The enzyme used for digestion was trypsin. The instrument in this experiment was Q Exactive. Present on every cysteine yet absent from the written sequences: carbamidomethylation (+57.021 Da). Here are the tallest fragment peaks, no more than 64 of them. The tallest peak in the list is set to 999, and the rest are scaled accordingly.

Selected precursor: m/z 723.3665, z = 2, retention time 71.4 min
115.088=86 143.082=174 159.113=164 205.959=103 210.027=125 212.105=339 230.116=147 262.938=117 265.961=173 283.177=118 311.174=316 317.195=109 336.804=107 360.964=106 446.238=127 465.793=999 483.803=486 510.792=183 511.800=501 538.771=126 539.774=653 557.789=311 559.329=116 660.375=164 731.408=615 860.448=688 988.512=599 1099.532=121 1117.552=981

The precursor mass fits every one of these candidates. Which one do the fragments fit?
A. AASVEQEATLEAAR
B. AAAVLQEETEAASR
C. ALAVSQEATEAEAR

The answer is A. Number of matched b and y ions: 10 for A, 1 for B and 1 for C.

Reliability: 0.99
Explained peaks:
- 115.088: a2
- 143.082: b2
- 212.105: b3-H2O
- 230.116: b3
- 311.174: b4-H2O
- 317.195: y3
- 446.238: y4
- 559.329: y5
- 660.375: y6
- 731.408: y7
- 860.448: y8
- 988.512: y9
- 1099.532: y10-H2O
- 1117.552: y10